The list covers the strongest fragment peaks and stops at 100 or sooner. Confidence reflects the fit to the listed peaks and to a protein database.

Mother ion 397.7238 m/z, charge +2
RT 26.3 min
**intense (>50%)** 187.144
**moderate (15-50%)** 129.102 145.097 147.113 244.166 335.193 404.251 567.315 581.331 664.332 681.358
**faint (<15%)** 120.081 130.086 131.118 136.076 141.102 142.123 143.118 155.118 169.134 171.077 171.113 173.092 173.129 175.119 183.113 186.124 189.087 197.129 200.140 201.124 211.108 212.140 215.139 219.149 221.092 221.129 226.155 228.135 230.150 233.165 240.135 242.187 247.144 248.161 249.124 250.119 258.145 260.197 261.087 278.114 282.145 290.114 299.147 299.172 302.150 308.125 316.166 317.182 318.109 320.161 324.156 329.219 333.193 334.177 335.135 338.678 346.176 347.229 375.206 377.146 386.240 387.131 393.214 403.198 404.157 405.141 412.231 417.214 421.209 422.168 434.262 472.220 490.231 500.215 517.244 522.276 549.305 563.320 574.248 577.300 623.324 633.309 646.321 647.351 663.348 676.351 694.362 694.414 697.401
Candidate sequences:
  INYGSLK	99%
Modifications: none | Molecular formula: C36H59N9O11 | Explained intensity: 37% | Bonds covered: 6 of 6 | Observed mass: 793.433 Da
Assignments: 147.113 -> y1 +K, 260.197 -> y2 +L, 347.229 -> y3 +S, 404.251 -> y4 +G, 567.315 -> y5 +Y, 681.358 -> y6 +N, 228.135 -> b2 +IN, 129.102 -> y1-H2O, 130.086 -> y1-NH3, 242.187 -> y2-H2O, 329.219 -> y3-H2O, 386.240 -> y4-H2O, 549.305 -> y5-H2O, 663.348 -> y6-H2O, 664.332 -> y6-NH3, 211.108 -> b2-NH3, 517.244 -> b5-H2O, 200.140 -> a2, 240.135 -> int GSL-H2O, 258.145 -> int GSL, 290.114 -> int YGS-H2O, 308.125 -> int YGS, 335.135 -> int NYG, 421.209 -> int YGSL, 422.168 -> int NYGS, 136.076 -> imm(Y)
Looks chimeric with: TIFVSTK (2+), giving 215.139 -> b2, 248.161 -> y2, 335.193 -> y3, 434.262 -> y4, 581.331 -> y5, 694.414 -> y6

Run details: Species listed for the study: Sulfurospirillum multivorans and Sulfurospirillum cavolei NBRC 109482. Proteomics of Sulfurospirillum multivorans and Sulfurospirillum cavolei to study fermentative hydrogen production. Cells were grown on pyruvate alone (fermentation) or pyruvate with fumarate as electron acceptor (respiration), and their proteomes were compared to identify the hydrogenase and enzymes involved in fermentation. Experimental condition: material: cells; extract: crude extract, short SDS gel cleanup. Protease: trypsin. Mass spectrometer: Orbitrap Fusion. Fragmentation method: HCD.